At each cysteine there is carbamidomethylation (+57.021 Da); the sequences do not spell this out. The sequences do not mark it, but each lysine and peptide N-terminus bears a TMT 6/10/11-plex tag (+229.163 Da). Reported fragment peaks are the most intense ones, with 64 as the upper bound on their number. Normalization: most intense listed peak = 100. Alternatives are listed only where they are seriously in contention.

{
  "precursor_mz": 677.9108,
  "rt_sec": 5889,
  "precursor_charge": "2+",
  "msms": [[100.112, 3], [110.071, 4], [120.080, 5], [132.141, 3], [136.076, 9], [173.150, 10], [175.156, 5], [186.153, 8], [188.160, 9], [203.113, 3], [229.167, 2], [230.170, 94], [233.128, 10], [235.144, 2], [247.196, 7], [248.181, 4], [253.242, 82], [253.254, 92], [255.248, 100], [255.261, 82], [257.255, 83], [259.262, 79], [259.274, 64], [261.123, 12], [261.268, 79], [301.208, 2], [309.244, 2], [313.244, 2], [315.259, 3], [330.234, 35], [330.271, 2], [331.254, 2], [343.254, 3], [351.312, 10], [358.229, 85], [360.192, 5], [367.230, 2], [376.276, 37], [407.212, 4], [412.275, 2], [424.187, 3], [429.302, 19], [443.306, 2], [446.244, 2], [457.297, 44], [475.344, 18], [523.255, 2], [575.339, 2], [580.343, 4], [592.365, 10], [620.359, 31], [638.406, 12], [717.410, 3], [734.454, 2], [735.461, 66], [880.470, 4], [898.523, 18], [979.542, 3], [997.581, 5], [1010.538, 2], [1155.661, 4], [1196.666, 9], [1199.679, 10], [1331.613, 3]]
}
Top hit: QVYPYVK
Est. probability: 99%
Modifications: only the fixed ones; Calculated mass: 1353.8062 Da; Share of listed intensity explained: 38%; Bond coverage: 6 of 6; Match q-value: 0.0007
Annotated peaks: 136.076 (imm(Y)), 230.170 (cleaved tag), 330.234 (a1), 358.229 (b1), 360.192 (int VYP), 376.276 (y1), 424.187 (int YPY), 429.302 (a2), 457.297 (b2), 475.344 (y2), 523.255 (int VYPY), 592.365 (a3), 620.359 (b3), 638.406 (y3), 717.410 (b4), 735.461 (y4), 880.470 (b5), 898.523 (y5), 979.542 (b6), 997.581 (y6)

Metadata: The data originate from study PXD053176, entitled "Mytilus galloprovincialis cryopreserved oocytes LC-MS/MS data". Organism: Mytilus galloprovincialis. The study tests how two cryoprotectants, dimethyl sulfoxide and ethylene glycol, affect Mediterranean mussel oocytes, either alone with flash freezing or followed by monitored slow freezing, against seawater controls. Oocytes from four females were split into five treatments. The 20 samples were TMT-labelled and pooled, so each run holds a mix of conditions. Conditions of this sample: material: oocytes; multiplexed conditions: seawater control, DMSO 1.5 M, ethylene glycol 1.5 M, each cryoprotectant with flash freezing or monitored slow freezing; fraction: 5. The sample was digested using trypsin. These spectra were measured on LTQ Orbitrap Elite.